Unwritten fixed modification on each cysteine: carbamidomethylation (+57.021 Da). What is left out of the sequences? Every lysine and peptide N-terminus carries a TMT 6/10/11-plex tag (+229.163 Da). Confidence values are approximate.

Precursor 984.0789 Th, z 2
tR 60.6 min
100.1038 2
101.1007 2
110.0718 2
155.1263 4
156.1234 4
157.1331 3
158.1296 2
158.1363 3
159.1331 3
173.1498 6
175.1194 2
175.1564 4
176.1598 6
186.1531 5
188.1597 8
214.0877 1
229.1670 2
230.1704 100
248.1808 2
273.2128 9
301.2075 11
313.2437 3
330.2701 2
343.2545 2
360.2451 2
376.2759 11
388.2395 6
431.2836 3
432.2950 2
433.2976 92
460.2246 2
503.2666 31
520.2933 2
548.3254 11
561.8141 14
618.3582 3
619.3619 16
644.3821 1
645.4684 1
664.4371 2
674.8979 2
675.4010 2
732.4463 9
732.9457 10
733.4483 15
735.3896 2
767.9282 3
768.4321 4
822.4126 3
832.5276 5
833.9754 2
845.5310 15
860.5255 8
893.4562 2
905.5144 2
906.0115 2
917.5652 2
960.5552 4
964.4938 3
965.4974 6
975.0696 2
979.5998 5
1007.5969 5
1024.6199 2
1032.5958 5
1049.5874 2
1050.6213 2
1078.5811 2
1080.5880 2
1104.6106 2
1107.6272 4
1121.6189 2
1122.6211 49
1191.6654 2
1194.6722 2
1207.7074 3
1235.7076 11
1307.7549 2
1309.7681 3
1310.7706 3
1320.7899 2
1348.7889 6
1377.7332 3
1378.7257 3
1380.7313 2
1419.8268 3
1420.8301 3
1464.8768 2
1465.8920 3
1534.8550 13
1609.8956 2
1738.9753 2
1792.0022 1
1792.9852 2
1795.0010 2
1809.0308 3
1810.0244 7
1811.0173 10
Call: ASDKFDIIADGK 99%
Modifications: only the fixed ones
Formula: C80[13C]12H150N17[15N]3O26
Theoretical neutral mass: 1966.1344 Da
Share of listed intensity explained: 75%
Cleavages seen: 11 of 11
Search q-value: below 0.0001
Marked peaks:
230.17: whole tag
273.21: a1
301.21: b1
360.25: a2
376.28: y1
388.24: b2
433.30: y2
503.27: b3
548.33: y3
561.81: b6++
618.36: b7++
619.36: y4
674.90: b8++
675.40: b8++ 13C
732.45: y5
732.95: y9++
733.45: KFDI internal
735.39: DKFD internal
767.93: b10++
768.43: b10++ 13C
832.53: a4
833.98: y11++
845.53: y6
860.53: b4
960.56: y7
975.07: prec-H2O++
979.60: a5
1007.60: b5
1104.61: b6-H2O
1107.63: y8
1122.62: b6
1207.71: a7
1235.71: b7
1320.79: a8
1348.79: b8
1419.83: b9
1420.83: b9 13C
1464.88: y9
1465.89: y9 13C
1534.86: b10

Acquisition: The sample was sourced from Mus musculus. The sample: material: skeletal muscle. Proteolysis was carried out with trypsin. Instrument of acquisition: Q Exactive HF.